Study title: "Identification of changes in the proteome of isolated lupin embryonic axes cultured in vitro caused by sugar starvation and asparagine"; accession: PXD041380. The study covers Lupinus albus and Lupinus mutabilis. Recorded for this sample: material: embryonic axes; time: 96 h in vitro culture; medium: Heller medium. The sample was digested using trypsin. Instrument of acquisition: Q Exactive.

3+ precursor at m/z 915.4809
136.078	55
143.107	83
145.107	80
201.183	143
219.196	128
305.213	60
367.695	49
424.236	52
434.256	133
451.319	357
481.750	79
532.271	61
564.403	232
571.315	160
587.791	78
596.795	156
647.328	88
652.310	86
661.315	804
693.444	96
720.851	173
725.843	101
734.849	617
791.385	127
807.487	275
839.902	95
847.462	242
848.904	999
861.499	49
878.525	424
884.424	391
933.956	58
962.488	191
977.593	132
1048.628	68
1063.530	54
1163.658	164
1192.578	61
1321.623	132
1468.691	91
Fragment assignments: y1 +K(+304.21) at 451.319; y2 +L at 564.403; y3 +E at 693.444; y4 +N at 807.487; y5 +A at 878.525; y6 +V at 977.593; y7 +A at 1048.628; y8 +D at 1163.658; b1 +(+304.21)-E at 434.256; b2 +H at 571.315; b3++ +Y at 367.695; b4 +L at 847.462; b4++ at 424.236; b5 +N(+0.98) at 962.488; b5++ at 481.750; b6 +T at 1063.530; b6++ at 532.271; b7 +E at 1192.578; b7++ at 596.795; b8 +E at 1321.623; b8++ at 661.315; b9 +F at 1468.691; b9++ at 734.849; b10++ +I at 791.385; b11++ +D at 848.904; b12++ +A at 884.424; b13++ +V at 933.956; y5-NH3 at 861.499; b7-H2O++ at 587.791; b8-H2O++ at 652.310; b9-H2O++ at 725.843; b11-H2O++ at 839.902; immonium Y at 136.078; whole tag at 305.213
Interpretation: (+304.21)-EHYLN(+0.98)TEEFIDAVANELK(+304.21) - 0.99
Elemental formula: C109[13C]14H190N28[15N]2O40
Theoretical neutral mass: 2743.4166 Da
Cleavages seen: 17 of 17
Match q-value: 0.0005
Neutral mass: 2743.421 Da
Order not fixed by the main ion series: none